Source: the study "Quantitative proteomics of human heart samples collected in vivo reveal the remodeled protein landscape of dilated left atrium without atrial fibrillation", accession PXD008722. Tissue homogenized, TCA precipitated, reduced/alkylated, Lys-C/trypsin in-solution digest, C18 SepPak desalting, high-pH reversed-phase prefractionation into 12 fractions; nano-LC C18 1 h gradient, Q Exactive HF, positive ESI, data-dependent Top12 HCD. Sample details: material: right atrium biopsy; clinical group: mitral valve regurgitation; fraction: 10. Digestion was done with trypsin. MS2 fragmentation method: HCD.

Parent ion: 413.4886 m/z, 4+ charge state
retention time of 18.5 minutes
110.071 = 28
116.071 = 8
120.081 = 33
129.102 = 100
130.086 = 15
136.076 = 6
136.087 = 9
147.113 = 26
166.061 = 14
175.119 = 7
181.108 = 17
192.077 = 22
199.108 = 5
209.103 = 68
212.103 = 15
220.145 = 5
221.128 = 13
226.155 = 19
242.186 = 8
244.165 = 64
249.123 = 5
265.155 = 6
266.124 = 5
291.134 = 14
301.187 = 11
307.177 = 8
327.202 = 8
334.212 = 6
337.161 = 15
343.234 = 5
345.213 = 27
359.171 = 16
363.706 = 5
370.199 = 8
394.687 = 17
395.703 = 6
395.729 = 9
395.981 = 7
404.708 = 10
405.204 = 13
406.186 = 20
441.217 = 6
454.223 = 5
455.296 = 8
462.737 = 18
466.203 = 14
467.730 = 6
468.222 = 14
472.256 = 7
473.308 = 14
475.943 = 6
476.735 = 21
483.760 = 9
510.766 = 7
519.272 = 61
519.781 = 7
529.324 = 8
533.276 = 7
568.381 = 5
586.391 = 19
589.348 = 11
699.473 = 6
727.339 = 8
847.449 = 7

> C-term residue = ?
K (lysine).

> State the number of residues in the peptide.
Its length is 14 residues.

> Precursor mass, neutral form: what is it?
The neutral mass is 1649.925 Da, from (m/z − 1.00728) × 4.

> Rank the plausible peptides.
AHQEKPNFIIKTPK (firm, 99%)

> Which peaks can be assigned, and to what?
110.071 imm. H, 120.081 imm. F, 129.102 y1-H2O, 130.086 y1-NH3, 147.113 y1, 181.108 a2, 199.108 TP internal, 209.103 b2, 212.103 PN internal, 226.155 y2-H2O, 242.186 IK internal, 244.165 y2, 266.124 HQ internal, 327.202 y3-H2O, 337.161 b3, 343.234 IKT internal, 345.213 y3, 359.171 PNF internal, 394.687 b7-NH3++, 395.729 y13++++, 395.981 y13++++ M+1, 455.296 y4-H2O, 466.203 b4, 467.730 b8-H2O++, 468.222 b8-NH3++, 472.256 PNFI internal, 473.308 y4, 476.735 b8++, 529.324 y9++, 533.276 b9++, 568.381 y5-H2O, 586.391 y5, 699.473 y6